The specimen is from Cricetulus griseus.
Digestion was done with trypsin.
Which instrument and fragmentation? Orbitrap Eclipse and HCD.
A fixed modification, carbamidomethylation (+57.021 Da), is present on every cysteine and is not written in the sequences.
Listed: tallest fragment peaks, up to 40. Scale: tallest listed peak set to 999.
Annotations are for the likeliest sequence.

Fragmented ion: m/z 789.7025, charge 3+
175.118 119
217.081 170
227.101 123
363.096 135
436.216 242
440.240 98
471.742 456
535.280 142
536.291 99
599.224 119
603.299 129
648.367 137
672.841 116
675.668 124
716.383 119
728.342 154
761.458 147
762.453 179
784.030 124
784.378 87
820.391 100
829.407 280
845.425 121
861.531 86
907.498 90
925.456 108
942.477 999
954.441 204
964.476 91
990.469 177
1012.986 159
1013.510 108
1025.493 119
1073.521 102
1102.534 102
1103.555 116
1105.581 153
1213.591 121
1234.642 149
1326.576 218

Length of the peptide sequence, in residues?
It has 21 residues.

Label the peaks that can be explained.
175.118 [y1] | 440.240 [y3] | 603.299 [y4] | 716.383 [y5] | 845.425 [y6] | 942.477 [y7] | 471.742 [y7++] | 1213.591 [y10] | 820.391 [y14++] | 728.342 [b7] | 954.441 [b9] | 1025.493 [b10] | 1326.576 [b13] | 925.456 [y7-NH3] | 784.030 [p-NH3+++] | 217.081 [int. DT] | 227.101 [int. PE]

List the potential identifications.
IPATEDTPEAEGDVPELYHQR - high

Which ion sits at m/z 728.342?
Peak m/z 728.342 -> b7: the first 7 residues (IPATEDT), charge 1+.

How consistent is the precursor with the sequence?
Theoretical m/z = 789.7082, thus error = -7.2 ppm.

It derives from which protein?
KIF-binding protein (Kifbp, A0A3L7IP50), residues 282 to 302.

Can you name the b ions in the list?
b7, b9, b10 and b13.